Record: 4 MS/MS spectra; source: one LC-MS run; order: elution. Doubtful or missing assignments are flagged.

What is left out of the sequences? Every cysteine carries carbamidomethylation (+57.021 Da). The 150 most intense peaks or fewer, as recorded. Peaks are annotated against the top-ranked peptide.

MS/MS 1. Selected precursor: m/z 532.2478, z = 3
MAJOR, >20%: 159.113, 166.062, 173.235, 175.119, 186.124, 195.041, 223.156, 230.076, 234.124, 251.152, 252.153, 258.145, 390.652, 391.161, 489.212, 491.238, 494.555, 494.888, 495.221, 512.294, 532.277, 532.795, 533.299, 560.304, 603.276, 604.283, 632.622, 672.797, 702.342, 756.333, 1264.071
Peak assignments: 175.119 = y(1); 603.276 = y(5); 702.342 = y(6); 672.797 = y(11) 2+; 494.555 = y(12) 3+; 251.152 = b(2); 756.333 = b(6); 223.156 = a(2); 252.153 = b(2) M+1; 494.888 = y(12) 3+ M+1; 495.221 = y(12) 3+ M+2; 604.283 = y(5) M+1
ID: LHFDENHVESPDR, 90%

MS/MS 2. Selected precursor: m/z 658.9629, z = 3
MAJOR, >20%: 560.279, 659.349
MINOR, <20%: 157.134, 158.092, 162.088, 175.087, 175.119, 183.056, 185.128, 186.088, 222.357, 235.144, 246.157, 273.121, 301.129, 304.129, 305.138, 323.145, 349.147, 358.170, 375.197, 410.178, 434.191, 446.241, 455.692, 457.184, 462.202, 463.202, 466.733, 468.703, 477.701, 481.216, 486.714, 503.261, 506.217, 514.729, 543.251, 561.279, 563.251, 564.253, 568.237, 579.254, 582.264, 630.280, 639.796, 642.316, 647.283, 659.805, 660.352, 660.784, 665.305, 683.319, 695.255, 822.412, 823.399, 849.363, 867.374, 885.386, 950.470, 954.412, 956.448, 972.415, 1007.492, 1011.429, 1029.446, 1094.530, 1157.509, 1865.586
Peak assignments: -
ID: not identified

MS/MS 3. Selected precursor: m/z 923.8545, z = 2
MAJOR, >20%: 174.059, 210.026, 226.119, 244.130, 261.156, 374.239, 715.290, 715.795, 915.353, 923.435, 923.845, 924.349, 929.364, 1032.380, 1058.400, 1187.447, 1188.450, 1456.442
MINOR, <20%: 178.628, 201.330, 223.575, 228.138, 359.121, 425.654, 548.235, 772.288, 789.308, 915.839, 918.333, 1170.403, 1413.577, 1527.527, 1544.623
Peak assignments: -
ID: not identified

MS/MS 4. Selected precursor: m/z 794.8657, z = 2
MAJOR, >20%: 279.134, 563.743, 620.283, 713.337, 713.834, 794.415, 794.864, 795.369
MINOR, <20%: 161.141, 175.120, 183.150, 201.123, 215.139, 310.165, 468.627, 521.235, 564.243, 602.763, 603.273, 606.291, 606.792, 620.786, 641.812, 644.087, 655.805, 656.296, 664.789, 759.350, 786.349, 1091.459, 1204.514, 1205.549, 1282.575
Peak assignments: -
ID: no reliable match

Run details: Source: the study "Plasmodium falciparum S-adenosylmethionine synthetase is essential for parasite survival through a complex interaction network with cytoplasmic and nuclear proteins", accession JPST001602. The sample: organism: Plasmodium falciparum; strain: NF54; extract: streptavidin pull-down of biotinylated proteins; method: nanoLC-MS/MS Orbitrap Exploris 480 DDA positive mode. The enzyme used for digestion was trypsin. Fragmented using HCD.